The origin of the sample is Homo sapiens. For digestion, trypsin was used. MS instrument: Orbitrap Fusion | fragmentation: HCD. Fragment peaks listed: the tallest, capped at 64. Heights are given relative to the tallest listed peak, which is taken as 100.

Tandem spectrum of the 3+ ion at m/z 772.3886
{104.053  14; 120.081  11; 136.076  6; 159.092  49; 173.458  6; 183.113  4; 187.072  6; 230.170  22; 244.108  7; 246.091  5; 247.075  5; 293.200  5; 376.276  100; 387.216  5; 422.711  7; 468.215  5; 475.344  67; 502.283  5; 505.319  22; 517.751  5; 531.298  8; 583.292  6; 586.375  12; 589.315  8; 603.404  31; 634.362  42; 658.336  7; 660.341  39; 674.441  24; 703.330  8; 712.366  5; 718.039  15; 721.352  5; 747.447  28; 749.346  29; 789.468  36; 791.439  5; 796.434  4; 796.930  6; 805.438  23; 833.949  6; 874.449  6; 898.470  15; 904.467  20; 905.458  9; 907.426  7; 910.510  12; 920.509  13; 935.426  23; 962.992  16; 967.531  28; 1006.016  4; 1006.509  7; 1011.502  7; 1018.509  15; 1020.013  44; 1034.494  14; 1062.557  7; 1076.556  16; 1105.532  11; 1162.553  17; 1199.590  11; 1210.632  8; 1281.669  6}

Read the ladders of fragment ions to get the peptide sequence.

The uncharged mass of the precursor at m/z 772.3886 (3+) is 2314.144 Da.

y ladder as read from the C-terminus, with water plus a proton (19.018) as the base:
y1 376.276: +357.258 = K(+229.16)
y2 505.319: +129.043 = E
y3 634.362: +129.043 = E
y4 747.447: +113.085 = L/I
y5 910.510: +163.063 = Y
y6 967.531: +57.021 = G
y8 1210.632: +243.101 = a gap that could be D + Q, or E + N, or G + W
y9 1281.669: +71.037 = A
From the last y ion to the whole peptide (MH+): 1033.48 = an unresolved gap

b ladder from the N-terminus, baseline proton = 1.007:
b(n) 502.283: +501.276 = an unresolved gap
b(n) 589.315: +87.032 = S
b(n) 749.346: +160.031 = C(+57.02)
b(n) 935.426: +186.080 = W
b(n) 1034.494: +99.068 = V
b(n) 1105.532: +71.038 = A
b(n) 1162.553: +57.021 = G

Between the cleavages of b 1162.553 and y 967.531, by the precursor mass: 186.07 = W

That gives <501.276>SC[Carbamidomethyl]WVAGWGYLEEK[TMT6plex]; these steps do not settle the rest. Read L as L or I.

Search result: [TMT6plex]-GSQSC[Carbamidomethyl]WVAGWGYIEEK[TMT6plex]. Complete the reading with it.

The gap of 501.276 is [TMT6plex]-GSQ, calculated 501.275.
Its calculated mass is 2314.146 Da, and the precursor gives 2314.144.

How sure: confident
Assignments: {"376.276": "y(1)", "505.319": "y(2)", "634.362": "y(3)", "747.447": "y(4)", "910.510": "y(5)", "967.531": "y(6)", "1210.632": "y(8)", "1281.669": "y(9)", "502.283": "b(3)", "589.315": "b(4)", "749.346": "b(5)", "935.426": "b(6)", "1034.494": "b(7)", "1105.532": "b(8)", "1162.553": "b(9)", "721.352": "a(5)", "907.426": "a(6)", "244.108": "int GW", "136.076": "imm. Y", "159.092": "imm. W", "230.170": "whole tag"}